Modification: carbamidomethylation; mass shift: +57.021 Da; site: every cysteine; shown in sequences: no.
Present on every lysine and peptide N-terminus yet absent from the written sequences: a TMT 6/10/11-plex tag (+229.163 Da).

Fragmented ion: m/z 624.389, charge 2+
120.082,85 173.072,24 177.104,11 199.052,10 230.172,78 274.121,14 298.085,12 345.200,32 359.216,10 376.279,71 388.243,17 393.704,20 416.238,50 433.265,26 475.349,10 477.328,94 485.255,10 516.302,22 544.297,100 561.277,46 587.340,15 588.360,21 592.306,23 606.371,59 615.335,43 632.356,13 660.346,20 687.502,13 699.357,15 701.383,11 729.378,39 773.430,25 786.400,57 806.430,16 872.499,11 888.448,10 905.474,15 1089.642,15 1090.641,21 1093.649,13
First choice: ESDVLVK - very high
Mods: only the fixed ones
Molecular formula: C50[13C]8H100N10[15N]2O17
Monoisotopic mass: 1246.7538 Da
Explained intensity: 24%
Backbone bonds with an ion: 5 of 6
From protein: DUF4367 domain-containing protein (Dhaf_3810, B8FRR6)
Location: 25-31
Organism: Desulfitobacterium hafniense
Observed mass: 1246.763 Da
What each peak is: {"y1": 376.279, "y2": 475.349, "y4": 687.502, "b1": 359.216, "b3": 561.277, "b4": 660.346, "b5": 773.430, "b6": 872.499, "tag ion": 230.172}

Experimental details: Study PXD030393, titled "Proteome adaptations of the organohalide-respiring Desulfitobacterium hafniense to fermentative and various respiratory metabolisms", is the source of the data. Taxonomy: Desulfitobacterium hafniense DCB-2. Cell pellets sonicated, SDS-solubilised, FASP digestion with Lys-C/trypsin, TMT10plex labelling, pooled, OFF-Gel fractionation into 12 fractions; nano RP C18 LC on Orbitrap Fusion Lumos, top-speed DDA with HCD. The sample: strain: DCB-2; material: cells; extract: OFF-Gel peptide fraction; fraction: 01. Protein cleavage by trypsin. Note that the data were acquired on Orbitrap Fusion Lumos with HCD fragmentation.